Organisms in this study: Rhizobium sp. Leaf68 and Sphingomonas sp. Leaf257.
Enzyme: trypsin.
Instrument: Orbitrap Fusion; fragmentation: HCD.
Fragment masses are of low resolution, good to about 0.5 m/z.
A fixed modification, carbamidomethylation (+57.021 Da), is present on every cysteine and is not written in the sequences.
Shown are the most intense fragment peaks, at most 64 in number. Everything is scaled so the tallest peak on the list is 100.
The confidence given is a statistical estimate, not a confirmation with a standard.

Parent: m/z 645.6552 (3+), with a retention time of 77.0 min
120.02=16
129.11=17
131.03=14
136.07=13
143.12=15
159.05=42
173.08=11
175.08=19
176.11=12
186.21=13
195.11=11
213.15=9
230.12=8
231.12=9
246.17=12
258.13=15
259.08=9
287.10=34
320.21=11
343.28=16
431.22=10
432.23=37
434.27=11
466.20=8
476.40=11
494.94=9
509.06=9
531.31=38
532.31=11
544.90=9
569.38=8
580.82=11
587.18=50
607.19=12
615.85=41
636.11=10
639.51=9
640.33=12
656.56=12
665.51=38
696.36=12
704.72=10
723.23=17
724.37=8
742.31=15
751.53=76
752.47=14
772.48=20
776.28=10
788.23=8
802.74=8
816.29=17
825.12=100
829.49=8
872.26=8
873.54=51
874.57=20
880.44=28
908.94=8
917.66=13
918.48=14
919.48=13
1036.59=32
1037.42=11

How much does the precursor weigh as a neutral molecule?
Computed: 1933.944 Da. Method: (m/z − 1.00728) × 3.

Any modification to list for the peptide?
No modifications to list.

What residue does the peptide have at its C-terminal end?
Arginine (R)

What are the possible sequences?
TGQFGDVGHYTQIVWAR (99%)

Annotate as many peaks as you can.
- 120.02: imm. F
- 131.03: a2
- 136.07: imm. Y
- 175.08: y1
- 246.17: y2
- 287.10: b3
- 432.23: y3
- 434.27: b4
- 531.31: y4
- 532.31: y4 iso1
- 587.18: y9 2+
- 615.85: y10 2+
- 665.51: y11 2+
- 751.53: y13 2+
- 772.48: y6
- 825.12: y14 2+
- 873.54: y7
- 874.57: y7 iso1
- 917.66: y16 2+
- 1036.59: y8
- 1037.42: y8 iso1

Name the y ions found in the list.
y1, y2, y3, y4, y6, y7, y8, y9, y10, y11, y13, y14 and y16.

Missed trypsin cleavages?
It has none.

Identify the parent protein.
Serine protease (HKX05_08420, A0A7Y7UQP7, Sphingomonas sanguinis), residues 156 to 172; it is shared, with other genes numbering 3.

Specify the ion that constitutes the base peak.
The identity of the m/z 825.12 peak is y14 2+: the last 14 residues (FGDVGHYTQIVWAR), charge 2+.